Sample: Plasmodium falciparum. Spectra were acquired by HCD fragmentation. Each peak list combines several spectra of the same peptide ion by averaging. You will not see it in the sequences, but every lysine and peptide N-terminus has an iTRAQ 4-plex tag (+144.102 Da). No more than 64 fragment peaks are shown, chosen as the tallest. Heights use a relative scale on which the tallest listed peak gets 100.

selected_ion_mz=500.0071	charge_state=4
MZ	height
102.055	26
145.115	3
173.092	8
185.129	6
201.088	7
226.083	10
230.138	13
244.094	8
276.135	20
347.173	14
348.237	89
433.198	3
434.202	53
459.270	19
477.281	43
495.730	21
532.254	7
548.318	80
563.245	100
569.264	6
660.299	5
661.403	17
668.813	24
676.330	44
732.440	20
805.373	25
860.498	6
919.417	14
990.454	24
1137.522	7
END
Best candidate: SSDEIENAFQALAEGK
P(correct): 99%
Order not fixed by the main ion series: S1-D3, G15-K16
Ions assigned: [(563.245, "b4"), (348.237, "y2"), (548.318, "y4"), (434.202, "b3"), (676.330, "b5"), (477.281, "y3"), (102.055, "immonium E"), (805.373, "b6"), (990.454, "b8"), (732.440, "y6"), (276.135, "internal-FQ"), (459.270, "y3-18"), (661.403, "y5"), (347.173, "internal-AFQ"), (919.417, "b7"), (230.138, "y3-18^2"), (226.083, "internal-EN-18"), (244.094, "internal-EN"), (173.092, "internal-AE-28"), (201.088, "internal-AE"), (1137.522, "b9"), (860.498, "y7"), (185.129, "internal-AL")]